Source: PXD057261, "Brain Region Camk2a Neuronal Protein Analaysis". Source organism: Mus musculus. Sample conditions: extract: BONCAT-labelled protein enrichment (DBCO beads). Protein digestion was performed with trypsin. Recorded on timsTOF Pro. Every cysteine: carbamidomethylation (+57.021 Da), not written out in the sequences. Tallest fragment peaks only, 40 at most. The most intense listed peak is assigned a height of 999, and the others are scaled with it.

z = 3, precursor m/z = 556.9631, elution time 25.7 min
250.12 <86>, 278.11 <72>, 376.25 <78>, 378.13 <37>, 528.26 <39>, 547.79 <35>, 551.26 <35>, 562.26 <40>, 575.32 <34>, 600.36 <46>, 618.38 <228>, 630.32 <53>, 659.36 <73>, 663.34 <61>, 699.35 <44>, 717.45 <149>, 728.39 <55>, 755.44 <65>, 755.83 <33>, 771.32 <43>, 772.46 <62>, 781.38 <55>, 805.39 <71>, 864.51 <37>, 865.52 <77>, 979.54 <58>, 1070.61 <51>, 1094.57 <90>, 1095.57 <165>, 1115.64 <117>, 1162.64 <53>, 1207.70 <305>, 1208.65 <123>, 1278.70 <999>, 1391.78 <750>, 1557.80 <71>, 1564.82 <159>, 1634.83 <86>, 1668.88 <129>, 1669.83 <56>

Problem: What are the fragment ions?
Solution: y3 376.25; y5 618.38; y6 717.45; y7 864.51; y8 979.54; y9 1094.57; y9++ 547.79; y11 1278.70; y12 1391.78; b2 278.11; b5 575.32; b7 805.39; y5-H2O 600.36; a2 250.12; parent 1668.88; int DDF 378.13

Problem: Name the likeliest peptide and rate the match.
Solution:
#1 NYIALDDFVELTKK: 0.99

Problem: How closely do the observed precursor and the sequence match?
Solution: The error is -5.7 ppm, given a calculated m/z of 556.9663.